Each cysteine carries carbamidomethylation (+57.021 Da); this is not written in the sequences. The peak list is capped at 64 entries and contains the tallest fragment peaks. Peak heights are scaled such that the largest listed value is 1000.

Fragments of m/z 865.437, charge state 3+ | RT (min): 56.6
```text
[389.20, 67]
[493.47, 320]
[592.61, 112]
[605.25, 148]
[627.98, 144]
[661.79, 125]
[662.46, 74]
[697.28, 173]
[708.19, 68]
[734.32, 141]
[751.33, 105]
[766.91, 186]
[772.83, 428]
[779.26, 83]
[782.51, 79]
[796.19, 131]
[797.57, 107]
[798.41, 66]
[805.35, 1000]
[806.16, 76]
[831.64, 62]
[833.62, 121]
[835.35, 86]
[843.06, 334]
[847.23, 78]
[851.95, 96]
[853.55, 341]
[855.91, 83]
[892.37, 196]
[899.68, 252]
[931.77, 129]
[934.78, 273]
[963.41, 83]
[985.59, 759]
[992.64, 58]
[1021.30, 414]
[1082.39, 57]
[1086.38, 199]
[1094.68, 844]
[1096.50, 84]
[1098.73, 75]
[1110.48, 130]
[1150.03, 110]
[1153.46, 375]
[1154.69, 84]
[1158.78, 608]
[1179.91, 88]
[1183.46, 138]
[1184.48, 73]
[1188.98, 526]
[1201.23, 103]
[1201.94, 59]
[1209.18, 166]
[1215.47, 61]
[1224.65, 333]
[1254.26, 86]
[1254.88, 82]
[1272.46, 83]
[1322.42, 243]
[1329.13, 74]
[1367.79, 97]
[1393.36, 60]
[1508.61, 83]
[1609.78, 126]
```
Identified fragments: 985.59 = y10, 493.47 = y10^2, 1086.38 = y11, 1201.23 = y12, 1272.46 = y13, 851.95 = y17^2, 389.20 = b3, 708.19 = b6, 779.26 = b7, 892.37 = b8, 963.41 = b9, 1110.48 = b10, 605.25 = b11^2, 1322.42 = b12, 661.79 = b12^2, 1393.36 = b13, 697.28 = b13^2, 1508.61 = b14, 1609.78 = b15, 805.35 = b15^2, 853.55 = b16^2, 1153.46 = b22^2, 1188.98 = b23^2, 1224.65 = b24^2, 1183.46 = y12-H2O, 796.19 = b15-H2O^2, 1179.91 = b23-H2O^2, 1215.47 = b24-H2O^2, 751.33 = a7, 1184.48 = y12-H2O M+1
Interpretation: IFQFGDAIAM[+15.9949]VLADTPEQAEAAAAK (fairly confident, 90%)
Elemental formula: C115H180N28O38S | Theoretical neutral mass: 2593.2734 Da | Intensity explained: 52% | Cleavages seen: 15 of 24 | Precursor neutral mass: 2593.289 Da | Stretches of unproven order: I1-Q3, F4-D6, E17-A22

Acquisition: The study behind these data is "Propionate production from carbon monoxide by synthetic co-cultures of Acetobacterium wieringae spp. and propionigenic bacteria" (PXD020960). The study's record names Acetobacterium wieringae and Anaerotignum neopropionicum DSM 3847. The study asks how a synthetic co-culture of the carboxydotrophic acetogen Acetobacterium wieringae strain JM and the propionigenic Anaerotignum neopropionicum converts carbon monoxide into propionate. Co-cultures grown on CO with acetate were sampled for proteomics at the acetogenic phase (day 4) and at later propionigenic phases (days 11 and 15); gel lanes were cut into slices and measured separately. The sample: strain: Acetobacterium wieringae strain JM + Anaerotignum neopropionicum DSM 3847; material: cell pellet; treatment: carbon monoxide with 20 mM acetate; medium: basal medium with 1 mM formate, 0.1 g/L yeast extract, 20 mM acetate, CO/N2/CO2 (50:30:20) headspace; time: day 15; extract: SDS lysate, in-gel trypsin digest; fraction: gel slice 1. The protein sample was treated with trypsin for digestion. The mass spectrometer used was LTQ Orbitrap, with CID as the fragmentation method. Fragment tolerance: 0.5 m/z.